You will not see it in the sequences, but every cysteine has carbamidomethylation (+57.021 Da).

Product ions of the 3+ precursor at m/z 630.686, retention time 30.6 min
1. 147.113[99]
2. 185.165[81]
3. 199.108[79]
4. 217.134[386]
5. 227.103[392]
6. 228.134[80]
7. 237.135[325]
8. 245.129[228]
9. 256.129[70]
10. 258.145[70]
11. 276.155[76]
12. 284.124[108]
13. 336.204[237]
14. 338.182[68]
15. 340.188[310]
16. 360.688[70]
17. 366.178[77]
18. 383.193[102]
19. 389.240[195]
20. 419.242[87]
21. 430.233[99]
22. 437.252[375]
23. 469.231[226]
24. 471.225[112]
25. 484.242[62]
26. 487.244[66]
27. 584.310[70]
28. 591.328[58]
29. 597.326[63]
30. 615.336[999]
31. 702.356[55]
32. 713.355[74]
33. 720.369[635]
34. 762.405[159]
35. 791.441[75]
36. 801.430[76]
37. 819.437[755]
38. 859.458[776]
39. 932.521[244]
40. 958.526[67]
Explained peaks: 147.113 is y1, 199.108 is TP internal, 217.134 is PF-CO internal, 227.103 is PE internal, 237.135 is b2, 245.129 is PF internal, 256.129 is TPG internal, 258.145 is y2-H2O, 276.155 is y2, 284.124 is PGE internal, 336.204 is b3, 338.182 is HVT internal, 340.188 is PEL internal, 360.688 is b7++, 383.193 is PGEV internal, 389.240 is y3, 419.242 is b4-H2O, 430.233 is y7++, 437.252 is b4, 469.231 is PELE internal, 471.225 is PFPE internal, 584.310 is PFPEL internal, 591.328 is b6, 597.326 is y5-H2O, 615.336 is y5, 702.356 is b7-H2O, 713.355 is PFPELE internal, 720.369 is b7, 762.405 is y6, 791.441 is a8, 801.430 is b8-H2O, 819.437 is b8, 859.458 is y7, 932.521 is b9, 958.526 is y8
Top hit: VHVTPGEVLVPFPELEK [confident]
PTMs: none
Matched intensity: 96%
Bond coverage: 13 of 16
Protein: Putative Quinol-cytochrome c reductase, FeS subunit, modulated with PRC-barrel (Modular protein) (NITMOv2_0734, A0A0K2G8A8)
Location: 96-112
Protein's organism: Nitrospira moscoviensis
Neutral mass: 1889.036 Da

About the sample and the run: Organism: Nitrospira moscoviensis. Sample conditions: strain: M-1; genome: NZ_CP011801.1; material: cells; medium: NOB mineral salts medium with nitrite; setting: membrane bioreactor, steady state; extract: membrane protein fraction (DDM solubilised). The protease here was trypsin. Measured on Q Exactive.